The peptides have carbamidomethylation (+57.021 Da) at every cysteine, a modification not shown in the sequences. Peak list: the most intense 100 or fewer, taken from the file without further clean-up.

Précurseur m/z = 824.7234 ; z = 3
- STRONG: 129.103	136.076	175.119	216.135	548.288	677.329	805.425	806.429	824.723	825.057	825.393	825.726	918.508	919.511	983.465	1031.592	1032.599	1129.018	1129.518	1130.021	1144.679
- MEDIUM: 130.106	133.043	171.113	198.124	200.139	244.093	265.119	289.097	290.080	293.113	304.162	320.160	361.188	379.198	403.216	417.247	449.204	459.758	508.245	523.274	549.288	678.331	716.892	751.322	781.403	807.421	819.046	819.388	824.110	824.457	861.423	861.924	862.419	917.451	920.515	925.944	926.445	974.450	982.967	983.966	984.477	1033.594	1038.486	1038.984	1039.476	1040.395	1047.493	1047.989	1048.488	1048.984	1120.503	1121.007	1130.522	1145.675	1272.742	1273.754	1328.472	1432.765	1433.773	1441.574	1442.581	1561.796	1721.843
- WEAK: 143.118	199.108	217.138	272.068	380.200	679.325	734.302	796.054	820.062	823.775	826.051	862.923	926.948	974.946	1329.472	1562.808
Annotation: y1 175.119, y2 304.162, y3 417.247, y4 548.288, y5 677.329, y6 805.425, y6^2+ 403.216, y7 918.508, y7^2+ 459.758, y8 1031.592, y9 1144.679, y10 1272.742, y11 1432.765, y11^2+ 716.892, y12 1561.796, y12^2+ 781.403, y13 1721.843, y13^2+ 861.423, y14^2+ 925.944, y15^2+ 982.967, y16^2+ 1047.493, y17^2+ 1129.018, b2 216.135, b3 379.198, b4 508.245, b6 751.322, b8 1040.395, b11 1441.574, y15-NH3^2+ 974.450, y16-H2O^2+ 1038.486, y17-NH3^2+ 1120.503, b2-H2O 198.124, b2-NH3 199.108, b3-H2O 361.188, b6-NH3 734.302, precursor-NH3^3+ 819.046, precursor^3+ 824.723, int EN 244.093, int YE-CO 265.119, int CQ 289.097, int EC 290.080, int YE 293.113, immonium C(cam) 133.043, immonium Y 136.076, b2 iso1 217.138, b3 iso1 380.200, y4 iso1 549.288, y5 iso1 678.331, y6 iso1 806.429, precursor-NH3^3+ iso1 819.388, precursor^3+ iso1 825.057, precursor^3+ iso2 825.393, precursor^3+ iso3 825.726, y13^2+ iso1 861.924, y13^2+ iso2 862.419, y13^2+ iso3 862.923, y7 iso1 919.511, y7 iso2 920.515, y14^2+ iso1 926.445, y14^2+ iso2 926.948, y15-NH3^2+ iso1 974.946, y15^2+ iso1 983.465, y15^2+ iso2 983.966, y8 iso1 1032.599, y8 iso2 1033.594, y16-H2O^2+ iso1 1038.984, y16^2+ iso1 1047.989, y16^2+ iso2 1048.488, y16^2+ iso3 1048.984, y17-NH3^2+ iso1 1121.007, y17^2+ iso1 1129.518, y17^2+ iso2 1130.021, y17^2+ iso3 1130.522, y9 iso1 1145.675, y10 iso1 1273.754, y11 iso1 1433.773, b11 iso1 1442.581, y12 iso1 1562.808
Match: SKYENECECQLLLKEMLER
Estimated confidence: almost certain
Modified residues: only the fixed ones
Molecular formula: C103H170N28O36S3
Monoisotopic mass: 2471.1495 Da
Precursor mass error: -0.4 ppm
Explained intensity: 84%
Protein match: Filensin (BFSP1, Q12934)
Residues: 125-143
Taxon: Homo sapiens

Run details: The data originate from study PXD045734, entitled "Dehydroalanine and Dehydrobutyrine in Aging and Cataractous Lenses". The sample was prepared from Homo sapiens. The sample: material: lens fiber cells; extract: urea-insoluble fraction. The protease used was trypsin. Fragmentation was carried out by HCD, with Q Exactive as the instrument.